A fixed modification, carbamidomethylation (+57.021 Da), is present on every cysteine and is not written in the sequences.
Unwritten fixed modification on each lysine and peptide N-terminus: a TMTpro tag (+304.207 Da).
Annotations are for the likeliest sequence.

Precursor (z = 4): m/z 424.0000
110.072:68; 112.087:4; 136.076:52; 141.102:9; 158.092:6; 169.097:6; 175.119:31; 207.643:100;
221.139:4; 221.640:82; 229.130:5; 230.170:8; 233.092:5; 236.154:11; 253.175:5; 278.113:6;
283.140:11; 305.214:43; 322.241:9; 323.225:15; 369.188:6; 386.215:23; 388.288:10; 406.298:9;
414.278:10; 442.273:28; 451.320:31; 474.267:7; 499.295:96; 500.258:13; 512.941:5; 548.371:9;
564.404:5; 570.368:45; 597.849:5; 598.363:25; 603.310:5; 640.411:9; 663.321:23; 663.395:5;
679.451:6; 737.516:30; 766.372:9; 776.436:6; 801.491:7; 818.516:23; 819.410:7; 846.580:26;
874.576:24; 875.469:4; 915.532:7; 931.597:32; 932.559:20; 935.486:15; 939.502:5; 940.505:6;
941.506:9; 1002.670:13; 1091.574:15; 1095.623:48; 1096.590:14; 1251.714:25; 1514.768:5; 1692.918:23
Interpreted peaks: 175.12 [y1 +R], 386.22 [y3 +PN], 500.26 [y4 +N], 663.32 [y5 +Y], 819.41 [y7 +GV], 737.52 [b1 +K], 874.58 [b2 +H], 931.60 [b3 +G], 158.09 [y1-NH3], 369.19 [y3-NH3], 846.58 [a2], 110.07 [immonium H], 112.09 [immonium R-NH3], 136.08 [immonium Y], 305.21 [tag ion]
First choice: KHGVYNPNR
Match confidence: very strong, 99%
Alternative assignments: -
Formula: C63[13C]14H123N19[15N]4O19; Calculated monoisotopic mass: 1691.9717 Da; Precursor error: -0.5 ppm; Backbone bonds with an ion: 7 of 8; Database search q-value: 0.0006; Protein: Malate dehydrogenase (MDH2, A0A9F2WB68); Species: Python bivittatus; Observed mass: 1691.971 Da; Order not shown by the fragments: P7-N8

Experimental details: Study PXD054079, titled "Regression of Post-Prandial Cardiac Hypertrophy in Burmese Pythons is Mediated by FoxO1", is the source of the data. This sample is of Python bivittatus origin. Sample conditions: material: heart ventricle tissue; mixed: pooled feeding timepoints (TMT multiplex). The digesting enzyme was trypsin. Source instrument: Q Exactive HF-X. The peak lists were processed by MaxQuant, which moves fragments of known charge to their 1+ m/z.